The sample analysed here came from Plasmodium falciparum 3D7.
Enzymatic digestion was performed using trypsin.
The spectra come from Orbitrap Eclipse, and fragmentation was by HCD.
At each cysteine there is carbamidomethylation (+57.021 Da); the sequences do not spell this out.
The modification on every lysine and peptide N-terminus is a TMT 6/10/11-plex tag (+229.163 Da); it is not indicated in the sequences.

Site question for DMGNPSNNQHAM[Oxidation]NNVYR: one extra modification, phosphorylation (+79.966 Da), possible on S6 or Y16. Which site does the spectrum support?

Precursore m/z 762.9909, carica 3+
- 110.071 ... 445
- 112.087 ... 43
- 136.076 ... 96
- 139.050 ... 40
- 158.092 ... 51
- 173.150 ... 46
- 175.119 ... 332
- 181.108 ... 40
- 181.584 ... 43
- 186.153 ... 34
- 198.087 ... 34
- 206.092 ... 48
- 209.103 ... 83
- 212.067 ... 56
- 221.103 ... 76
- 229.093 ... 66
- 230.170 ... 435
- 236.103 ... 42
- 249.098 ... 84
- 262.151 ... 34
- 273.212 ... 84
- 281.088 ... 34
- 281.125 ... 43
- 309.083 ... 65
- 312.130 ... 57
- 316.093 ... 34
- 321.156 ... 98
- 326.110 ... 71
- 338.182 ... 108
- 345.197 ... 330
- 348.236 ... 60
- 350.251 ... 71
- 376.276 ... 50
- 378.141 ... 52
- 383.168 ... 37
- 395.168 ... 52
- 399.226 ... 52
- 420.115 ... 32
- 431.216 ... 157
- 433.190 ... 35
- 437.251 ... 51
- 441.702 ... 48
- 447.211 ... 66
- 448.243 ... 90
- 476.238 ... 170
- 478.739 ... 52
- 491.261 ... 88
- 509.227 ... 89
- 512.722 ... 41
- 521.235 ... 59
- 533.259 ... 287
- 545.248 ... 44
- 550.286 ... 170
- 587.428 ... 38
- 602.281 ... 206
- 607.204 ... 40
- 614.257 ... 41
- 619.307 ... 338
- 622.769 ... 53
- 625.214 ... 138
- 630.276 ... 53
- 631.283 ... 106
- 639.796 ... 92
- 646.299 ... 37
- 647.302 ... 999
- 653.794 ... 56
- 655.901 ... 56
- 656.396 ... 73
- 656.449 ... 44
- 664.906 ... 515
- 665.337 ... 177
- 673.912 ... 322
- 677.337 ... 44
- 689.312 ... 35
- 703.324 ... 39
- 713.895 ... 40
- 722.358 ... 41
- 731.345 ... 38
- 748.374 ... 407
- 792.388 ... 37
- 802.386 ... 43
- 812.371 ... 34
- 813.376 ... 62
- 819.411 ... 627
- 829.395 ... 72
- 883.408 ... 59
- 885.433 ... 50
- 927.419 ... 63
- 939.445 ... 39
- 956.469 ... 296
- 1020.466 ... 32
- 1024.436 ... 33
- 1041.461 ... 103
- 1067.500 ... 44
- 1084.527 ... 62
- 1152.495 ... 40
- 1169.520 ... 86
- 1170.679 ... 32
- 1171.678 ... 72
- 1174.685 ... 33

Evidence: y2 at 338.182, y5 at 665.337 and y7 at 883.408. Fits S6. Does not fit Y16. DMGNPS[Phospho]NNQHAM[Oxidation]NNVYR, with S6 as the site.

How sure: near certain
Fragment ions: immonium H at 110.071, immonium R-17 at 112.087, immonium Y at 136.076, y1-17 at 158.092, y1 at 175.119, intact tag at 230.170, y2-17 at 321.156, y2 at 338.182, b1 at 345.197, y3 at 437.251, a2 at 448.243, b2 at 476.238, b3 at 533.259, a4 at 619.307, b4-17 at 630.276, b4 at 647.302, b10-98^2 at 653.794, y5 at 665.337, b11-98^2 at 689.312, y6-64 at 748.374, y6 at 812.371, b6-98 at 813.376, y7-64 at 819.411, y7 at 883.408, b7-98 at 927.419, y8-64 at 956.469, y8 at 1020.466, b8-98 at 1041.461, y9-64 at 1084.527, b9-98 at 1169.520